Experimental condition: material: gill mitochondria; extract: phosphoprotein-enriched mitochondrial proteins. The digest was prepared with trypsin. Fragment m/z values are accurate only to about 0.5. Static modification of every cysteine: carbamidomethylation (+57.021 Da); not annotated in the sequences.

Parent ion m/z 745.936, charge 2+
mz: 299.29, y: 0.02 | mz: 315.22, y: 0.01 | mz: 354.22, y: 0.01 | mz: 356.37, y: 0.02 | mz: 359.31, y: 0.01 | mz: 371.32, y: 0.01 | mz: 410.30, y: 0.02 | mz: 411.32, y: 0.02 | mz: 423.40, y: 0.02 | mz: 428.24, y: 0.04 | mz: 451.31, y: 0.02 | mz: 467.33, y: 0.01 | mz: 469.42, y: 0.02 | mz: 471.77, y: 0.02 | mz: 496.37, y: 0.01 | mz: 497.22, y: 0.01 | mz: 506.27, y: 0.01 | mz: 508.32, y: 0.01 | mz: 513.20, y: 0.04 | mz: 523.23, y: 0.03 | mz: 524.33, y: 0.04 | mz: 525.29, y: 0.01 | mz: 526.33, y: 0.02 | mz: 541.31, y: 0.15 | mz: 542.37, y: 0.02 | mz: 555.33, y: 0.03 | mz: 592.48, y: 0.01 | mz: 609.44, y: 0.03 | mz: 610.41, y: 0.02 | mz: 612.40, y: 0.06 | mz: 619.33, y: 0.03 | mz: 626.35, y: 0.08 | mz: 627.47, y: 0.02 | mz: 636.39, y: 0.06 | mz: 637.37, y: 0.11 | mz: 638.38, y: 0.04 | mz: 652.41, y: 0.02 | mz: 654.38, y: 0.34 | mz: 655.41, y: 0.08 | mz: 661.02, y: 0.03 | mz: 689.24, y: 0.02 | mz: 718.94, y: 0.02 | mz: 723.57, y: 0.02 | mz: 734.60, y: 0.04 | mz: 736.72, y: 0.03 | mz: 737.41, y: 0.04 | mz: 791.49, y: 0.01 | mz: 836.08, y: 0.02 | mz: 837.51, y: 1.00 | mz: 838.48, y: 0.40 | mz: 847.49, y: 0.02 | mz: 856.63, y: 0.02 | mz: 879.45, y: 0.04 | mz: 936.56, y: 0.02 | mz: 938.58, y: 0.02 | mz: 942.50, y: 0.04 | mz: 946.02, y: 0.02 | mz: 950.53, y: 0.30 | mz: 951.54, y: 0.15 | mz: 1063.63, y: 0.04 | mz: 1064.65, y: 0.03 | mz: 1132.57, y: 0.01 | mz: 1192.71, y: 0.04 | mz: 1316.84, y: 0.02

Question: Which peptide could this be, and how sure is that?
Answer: LGQEILPQGPVALR (0.99)

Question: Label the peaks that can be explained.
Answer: 555.33 -> y5, 612.40 -> y6, 837.51 -> y8, 950.53 -> y9, 1063.63 -> y10, 1192.71 -> y11, 661.02 -> y12^2, 428.24 -> b4, 541.31 -> b5, 654.38 -> b6, 879.45 -> b8, 936.56 -> b9, 523.23 -> b5-H2O, 524.33 -> b5-NH3, 636.39 -> b6-H2O, 637.37 -> b6-NH3, 626.35 -> a6, 525.29 -> b5-NH3 iso1, 542.37 -> b5 iso1, 638.38 -> b6-NH3 iso1, 655.41 -> b6 iso1, 838.48 -> y8 iso1, 951.54 -> y9 iso1, 1064.65 -> y10 iso1

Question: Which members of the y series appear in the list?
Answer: y5, y6, y8, y9, y10, y11 and y12.

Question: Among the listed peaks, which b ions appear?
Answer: b4, b5, b6, b8 and b9.

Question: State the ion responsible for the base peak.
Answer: The m/z 837.51 peak is y8, meaning the last 8 residues (PQGPVALR), charge 1+.